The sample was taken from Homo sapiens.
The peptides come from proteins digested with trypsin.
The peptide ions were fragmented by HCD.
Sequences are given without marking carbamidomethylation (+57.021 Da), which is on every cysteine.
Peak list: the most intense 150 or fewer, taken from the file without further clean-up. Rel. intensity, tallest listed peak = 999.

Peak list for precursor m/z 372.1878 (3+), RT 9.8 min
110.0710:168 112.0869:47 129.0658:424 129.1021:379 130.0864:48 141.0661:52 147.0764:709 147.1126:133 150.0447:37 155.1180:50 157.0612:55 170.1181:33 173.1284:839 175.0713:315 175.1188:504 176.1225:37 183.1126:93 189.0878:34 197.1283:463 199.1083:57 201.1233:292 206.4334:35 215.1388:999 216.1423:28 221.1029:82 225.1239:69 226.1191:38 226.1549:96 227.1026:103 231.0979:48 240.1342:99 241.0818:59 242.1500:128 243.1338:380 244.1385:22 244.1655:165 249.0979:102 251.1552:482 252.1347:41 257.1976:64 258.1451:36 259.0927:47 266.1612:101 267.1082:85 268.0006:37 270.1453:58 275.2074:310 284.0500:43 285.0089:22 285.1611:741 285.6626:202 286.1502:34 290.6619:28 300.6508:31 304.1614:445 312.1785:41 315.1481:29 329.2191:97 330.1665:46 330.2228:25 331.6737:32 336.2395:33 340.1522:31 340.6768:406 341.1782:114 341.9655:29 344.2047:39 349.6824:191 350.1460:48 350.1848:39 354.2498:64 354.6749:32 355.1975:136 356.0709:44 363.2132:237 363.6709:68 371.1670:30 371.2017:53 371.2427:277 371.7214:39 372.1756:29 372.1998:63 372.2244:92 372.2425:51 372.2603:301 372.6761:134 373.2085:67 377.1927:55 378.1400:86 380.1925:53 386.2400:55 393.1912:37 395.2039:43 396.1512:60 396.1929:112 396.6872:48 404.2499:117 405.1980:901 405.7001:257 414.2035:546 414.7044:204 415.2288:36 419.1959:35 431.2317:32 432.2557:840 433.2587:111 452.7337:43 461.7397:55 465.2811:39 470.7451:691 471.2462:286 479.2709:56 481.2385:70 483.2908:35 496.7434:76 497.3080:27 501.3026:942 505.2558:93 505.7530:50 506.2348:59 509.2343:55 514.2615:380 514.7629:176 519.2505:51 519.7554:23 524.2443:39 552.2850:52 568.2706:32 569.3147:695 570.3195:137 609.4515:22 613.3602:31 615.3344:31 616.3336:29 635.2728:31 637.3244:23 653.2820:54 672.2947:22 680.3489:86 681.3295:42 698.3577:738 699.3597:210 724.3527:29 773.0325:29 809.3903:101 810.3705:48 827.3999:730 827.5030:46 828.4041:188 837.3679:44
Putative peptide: SSLEEHKER
Estimated confidence: secure
Other possibilities: none found
Modified residues: none; Elemental formula: C45H75N15O18
Matched peaks: y1 +R (175.1188), y2 +E (304.1614), y3 +K (432.2557), y4 +H (569.3147), y4++ (285.1611), y5 +E (698.3577), y5++ (349.6824), y6 +E (827.3999), y6++ (414.2035), y7++ +L (470.7451), y8++ +S (514.2615), b2 +SS (175.0713), y2-H2O (286.1502), y3-NH3 (415.2288), y4-NH3 (552.2850), y5-H2O (680.3489), y5-NH3 (681.3295), y5-H2O++ (340.6768), y6-H2O (809.3903), y6-NH3 (810.3705), y6-H2O++ (405.1980), y7-H2O++ (461.7397), y8-H2O++ (505.2558), b2-H2O (157.0612), b3-H2O (270.1453), a2 (147.0764), internal SL-CO (173.1284), internal SL-H2O (183.1126), internal SL (201.1233), internal LE-CO (215.1388), internal LE-H2O (225.1239), internal EE-CO (231.0979), internal KE-H2O (240.1342), internal EE-H2O (241.0818), internal LE (243.1338), internal EH-H2O (249.0979), internal KE (258.1451), internal EE (259.0927), internal HK (266.1612), internal EH (267.1082), internal SLE (330.1665), internal LEE (372.1756), internal EHK-H2O (377.1927), internal EEH-H2O (378.1400), internal EHK (395.2039), internal EEH (396.1512), internal LEEH (509.2343), internal EEHK (524.2443), immonium H (110.0710), immonium R-NH3 (112.0869), y1 isotope (176.1225), internal LE-CO isotope (216.1423), internal LE isotope (244.1385), y4++ isotope (285.6626), y5-H2O++ isotope (341.1782), y5++ isotope (350.1848), y6-H2O++ isotope (405.7001), y6++ isotope (414.7044), y3 isotope (433.2587), y7++ isotope (471.2462), y8-H2O++ isotope (505.7530), y8++ isotope (514.7629), y4 isotope (570.3195), y5 isotope (699.3597), y6 isotope (828.4041)